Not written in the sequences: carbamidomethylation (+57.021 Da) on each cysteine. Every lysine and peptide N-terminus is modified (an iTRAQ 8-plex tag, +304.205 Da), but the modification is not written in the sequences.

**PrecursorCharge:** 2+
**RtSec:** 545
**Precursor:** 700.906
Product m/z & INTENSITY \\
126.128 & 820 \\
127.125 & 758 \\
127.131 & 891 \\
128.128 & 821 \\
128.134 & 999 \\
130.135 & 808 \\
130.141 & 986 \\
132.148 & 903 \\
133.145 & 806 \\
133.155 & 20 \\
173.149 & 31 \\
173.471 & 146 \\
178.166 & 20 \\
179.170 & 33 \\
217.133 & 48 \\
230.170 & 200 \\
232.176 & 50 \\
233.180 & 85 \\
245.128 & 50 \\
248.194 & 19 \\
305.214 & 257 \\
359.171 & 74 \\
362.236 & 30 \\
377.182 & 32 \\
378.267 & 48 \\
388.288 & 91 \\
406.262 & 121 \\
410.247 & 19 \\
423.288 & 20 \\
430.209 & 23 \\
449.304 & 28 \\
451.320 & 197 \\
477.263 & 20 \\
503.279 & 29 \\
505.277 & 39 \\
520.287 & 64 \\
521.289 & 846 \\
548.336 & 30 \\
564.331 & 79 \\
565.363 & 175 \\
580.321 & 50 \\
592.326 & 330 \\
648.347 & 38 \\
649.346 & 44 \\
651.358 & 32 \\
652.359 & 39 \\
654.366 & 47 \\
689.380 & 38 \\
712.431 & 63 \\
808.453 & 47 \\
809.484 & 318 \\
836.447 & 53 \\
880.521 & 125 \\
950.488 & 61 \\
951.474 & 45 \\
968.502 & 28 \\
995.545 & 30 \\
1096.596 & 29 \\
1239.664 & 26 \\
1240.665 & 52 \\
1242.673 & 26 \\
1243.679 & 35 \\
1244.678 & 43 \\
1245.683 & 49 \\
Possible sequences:
1) TDAPFNK - very high
PTMs: only the fixed ones
Elemental formula: C49[13C]14H101N15[15N]2O18
Theoretical neutral mass: 1399.7921 Da
Matched intensity: 24%
Backbone bonds with an ion: 6 of 6
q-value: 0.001
Measured neutral mass: 1399.797 Da
Residues whose order the peaks leave open: none
Peaks accounted for:
451.320,y1+
565.363,y2+
712.431,y3+
809.484,y4+
880.521,y5+
995.545,y6+
406.262,b1+
521.289,b2+
592.326,b3+
689.380,b4+
836.447,b5+
950.488,b6+
548.336,y2-NH3+
503.279,b2-H2O+
378.267,a1+
564.331,a3+
808.453,a5+
359.171,internal PFN
430.209,internal APFN
305.214,cleaved tag

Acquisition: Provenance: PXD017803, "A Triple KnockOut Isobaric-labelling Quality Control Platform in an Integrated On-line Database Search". The sample was sourced from Saccharomyces cerevisiae. enzyme=trypsin. Acquired with HCD fragmentation.